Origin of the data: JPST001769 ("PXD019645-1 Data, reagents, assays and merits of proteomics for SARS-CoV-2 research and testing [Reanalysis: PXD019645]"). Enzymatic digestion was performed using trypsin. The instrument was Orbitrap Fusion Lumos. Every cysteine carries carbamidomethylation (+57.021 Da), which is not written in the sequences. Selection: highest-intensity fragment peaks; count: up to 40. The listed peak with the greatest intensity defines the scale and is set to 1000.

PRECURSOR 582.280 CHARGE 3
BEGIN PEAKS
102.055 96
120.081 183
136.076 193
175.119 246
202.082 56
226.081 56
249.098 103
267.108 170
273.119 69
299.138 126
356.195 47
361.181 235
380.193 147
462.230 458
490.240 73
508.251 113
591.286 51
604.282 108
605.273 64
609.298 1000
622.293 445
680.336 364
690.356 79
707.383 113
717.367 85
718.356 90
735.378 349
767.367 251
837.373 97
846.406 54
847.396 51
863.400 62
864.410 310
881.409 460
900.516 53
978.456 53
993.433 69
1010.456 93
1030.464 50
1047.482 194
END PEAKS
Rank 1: EHLQNLENSAFTADR [0.99]
Chemical formula: C73H113N23O27 | Matched intensity: 85% | Backbone bonds with an ion: 12 of 14 | Order not shown by the fragments: E1-H2, A13-D14
Labelled peaks:
m/z 102.06: a1+
m/z 120.08: F immonium
m/z 175.12: y1+
m/z 202.08: internal-NS
m/z 249.10: b2-H2O+
m/z 267.11: b2+
m/z 273.12: y2-NH3+
m/z 356.20: internal-LQN
m/z 361.18: y3+
m/z 380.19: b3+
m/z 462.23: y4+
m/z 490.24: b4-H2O+
m/z 508.25: b4+
m/z 591.29: y5-H2O+
m/z 604.28: b5-H2O+
m/z 609.30: y5+
m/z 622.29: b5+
m/z 680.34: y6+
m/z 707.38: a6+
m/z 717.37: b6-H2O+
m/z 718.36: b6-NH3+
m/z 735.38: b6+
m/z 767.37: y7+
m/z 846.41: b7-H2O+
m/z 847.40: b7-NH3+
m/z 863.40: y8-H2O+
m/z 881.41: y8+
m/z 978.46: b8+
m/z 993.43: y9-NH3+
m/z 1010.46: y9+
m/z 1047.48: b9-H2O+